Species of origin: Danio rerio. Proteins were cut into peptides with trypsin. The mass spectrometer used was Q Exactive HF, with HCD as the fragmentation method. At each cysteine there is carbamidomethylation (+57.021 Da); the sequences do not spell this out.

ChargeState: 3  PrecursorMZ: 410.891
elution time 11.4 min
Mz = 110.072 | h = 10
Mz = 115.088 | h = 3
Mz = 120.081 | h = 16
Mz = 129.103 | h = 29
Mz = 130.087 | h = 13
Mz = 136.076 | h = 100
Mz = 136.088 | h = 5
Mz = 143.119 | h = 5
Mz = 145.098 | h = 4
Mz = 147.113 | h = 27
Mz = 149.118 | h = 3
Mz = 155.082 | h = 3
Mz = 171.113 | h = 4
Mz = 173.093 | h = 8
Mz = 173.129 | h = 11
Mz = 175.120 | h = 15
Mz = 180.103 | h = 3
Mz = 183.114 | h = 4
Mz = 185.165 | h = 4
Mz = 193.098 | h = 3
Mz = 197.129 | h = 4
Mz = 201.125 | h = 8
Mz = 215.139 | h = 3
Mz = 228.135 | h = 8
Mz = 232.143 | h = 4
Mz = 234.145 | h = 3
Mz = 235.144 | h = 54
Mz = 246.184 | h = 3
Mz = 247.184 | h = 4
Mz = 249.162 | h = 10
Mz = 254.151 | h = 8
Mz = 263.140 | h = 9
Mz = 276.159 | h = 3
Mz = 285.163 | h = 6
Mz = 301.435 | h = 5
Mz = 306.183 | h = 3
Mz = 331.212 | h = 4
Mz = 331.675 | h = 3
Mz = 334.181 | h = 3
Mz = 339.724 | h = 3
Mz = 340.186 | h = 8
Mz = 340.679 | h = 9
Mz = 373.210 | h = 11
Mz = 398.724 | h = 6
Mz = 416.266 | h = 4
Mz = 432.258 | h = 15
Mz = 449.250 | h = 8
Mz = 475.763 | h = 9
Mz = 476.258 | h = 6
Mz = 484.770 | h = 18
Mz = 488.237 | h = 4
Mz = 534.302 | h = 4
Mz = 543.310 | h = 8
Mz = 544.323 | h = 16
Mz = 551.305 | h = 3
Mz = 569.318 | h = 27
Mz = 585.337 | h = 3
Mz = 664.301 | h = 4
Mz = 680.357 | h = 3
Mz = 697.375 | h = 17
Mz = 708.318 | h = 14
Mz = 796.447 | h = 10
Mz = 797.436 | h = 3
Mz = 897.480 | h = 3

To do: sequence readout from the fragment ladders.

With a charge of 3+, the precursor at m/z 410.891 amounts to 1229.651 Da as a neutral molecule.

y ions read from the C-terminal end; the starting point is water plus a proton (19.018):
y1 175.120: +156.102 = R
y2 232.143: +57.023 = G
y3 331.212: +99.069 = V
y4 432.258: +101.046 = T
y5 569.318: +137.060 = H
y6 697.375: +128.057 = Q
y7 796.447: +99.072 = V
Taking the last y ion from MH+ leaves 434.21 = a stretch of undetermined residues

b ions: N-terminus first, starting mass one proton (1.007):
b2 263.140: +262.133 = tentatively V + Y, order unknown
b3 334.181: +71.041 = A
b5 534.302: +200.121 = tentatively L/I + S, or T + V, order unknown

b 334.181 plus y 796.447 differs from the neutral mass plus two protons by 101.04 = T

Result: <262.133>ATVQHTVGR, incomplete where a mass is shown.

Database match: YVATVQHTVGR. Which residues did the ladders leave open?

262.133 = YV (calculated 262.132)
Peptide mass: 1229.652 Da (calculated).

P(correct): 99%
Explained peaks: 175.120 (y_1 +R); 232.143 (y_2 +G); 331.212 (y_3 +V); 432.258 (y_4 +T); 569.318 (y_5 +H); 285.163 (y_5++); 697.375 (y_6 +Q); 796.447 (y_7 +V); 398.724 (y_7++); 449.250 (y_8++ +T); 484.770 (y_9++ +A); 263.140 (b_2 +YV); 334.181 (b_3 +A); 534.302 (b_5 +TV); 551.305 (y_5-H2O); 276.159 (y_5-H2O++); 680.357 (y_6-NH3); 340.186 (y_6-H2O++); 340.679 (y_6-NH3++); 475.763 (y_9-H2O++); 476.258 (y_9-NH3++); 235.144 (a_2); 306.183 (a_3); 143.119 (internal VA-CO); 145.098 (internal AT-CO); 155.082 (internal AT-H2O); 171.113 (internal VA); 173.093 (internal AT); 173.129 (internal TV-CO); 183.114 (internal TV-H2O); 201.125 (internal TV); 228.135 (internal VQ); 110.072 (immonium H); 136.076 (immonium Y)